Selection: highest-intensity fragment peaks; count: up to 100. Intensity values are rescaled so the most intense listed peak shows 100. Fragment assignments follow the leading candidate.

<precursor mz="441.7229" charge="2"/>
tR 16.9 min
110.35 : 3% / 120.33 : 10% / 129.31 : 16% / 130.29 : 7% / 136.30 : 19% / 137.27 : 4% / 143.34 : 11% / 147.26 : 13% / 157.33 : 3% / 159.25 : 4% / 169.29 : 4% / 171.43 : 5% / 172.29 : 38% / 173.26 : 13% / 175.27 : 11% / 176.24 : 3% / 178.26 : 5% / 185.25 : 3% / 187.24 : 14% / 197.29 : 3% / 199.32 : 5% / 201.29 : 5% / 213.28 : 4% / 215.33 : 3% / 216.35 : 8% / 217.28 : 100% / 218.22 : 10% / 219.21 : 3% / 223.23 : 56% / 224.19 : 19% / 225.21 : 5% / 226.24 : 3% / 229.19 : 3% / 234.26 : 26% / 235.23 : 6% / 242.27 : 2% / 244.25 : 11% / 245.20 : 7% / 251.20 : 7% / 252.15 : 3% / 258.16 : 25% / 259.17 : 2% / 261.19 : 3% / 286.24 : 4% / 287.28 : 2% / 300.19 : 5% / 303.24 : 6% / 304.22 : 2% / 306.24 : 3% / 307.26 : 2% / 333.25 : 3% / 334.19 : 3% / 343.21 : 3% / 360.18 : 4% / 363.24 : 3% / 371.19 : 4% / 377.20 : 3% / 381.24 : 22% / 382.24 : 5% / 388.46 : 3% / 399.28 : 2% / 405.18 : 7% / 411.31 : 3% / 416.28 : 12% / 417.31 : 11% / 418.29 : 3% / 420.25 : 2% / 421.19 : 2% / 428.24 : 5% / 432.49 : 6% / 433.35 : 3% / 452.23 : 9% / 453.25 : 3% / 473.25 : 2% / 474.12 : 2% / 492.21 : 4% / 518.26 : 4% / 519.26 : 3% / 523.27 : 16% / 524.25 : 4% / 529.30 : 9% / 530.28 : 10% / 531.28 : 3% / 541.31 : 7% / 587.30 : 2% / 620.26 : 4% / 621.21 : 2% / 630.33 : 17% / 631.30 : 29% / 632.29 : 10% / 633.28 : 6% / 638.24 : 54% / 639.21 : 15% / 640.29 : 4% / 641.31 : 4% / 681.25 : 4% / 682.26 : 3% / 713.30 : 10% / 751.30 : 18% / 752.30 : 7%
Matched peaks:
  147.26 y(1) +K
  234.26 y(2) +S
  381.24 y(3) +F
  452.23 y(4) +A
  523.27 y(5) +A
  638.24 y(6) +D
  751.30 y(7) +I
  360.18 b(3) +MID
  631.30 b(6)-H2O
  217.28 a(2)
  120.33 imm F
  382.24 y(3) 13C
  453.25 y(4) 13C
  524.25 y(5) 13C
  632.29 b(6)-H2O 13C
  639.21 y(6) 13C
  752.30 y(7) 13C
Putative peptide: MIDAAFSK
Probability correct: 0.99
Elemental formula: C39H63N9O12S
Precursor error: -0.5 ppm
Backbone bonds with an ion: 7 of 7
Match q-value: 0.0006
From protein: Integrator complex subunit 4 (IntS4, Q9W3E1)
Residues: 336-343
Protein's organism: Drosophila melanogaster

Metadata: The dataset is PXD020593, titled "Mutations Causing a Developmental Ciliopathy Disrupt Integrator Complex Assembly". The study's record names Drosophila melanogaster and Homo sapiens. Proteolytic enzyme: trypsin. These spectra were measured on Orbitrap Fusion. Fragments were measured at unit resolution, so match them within 0.5 m/z.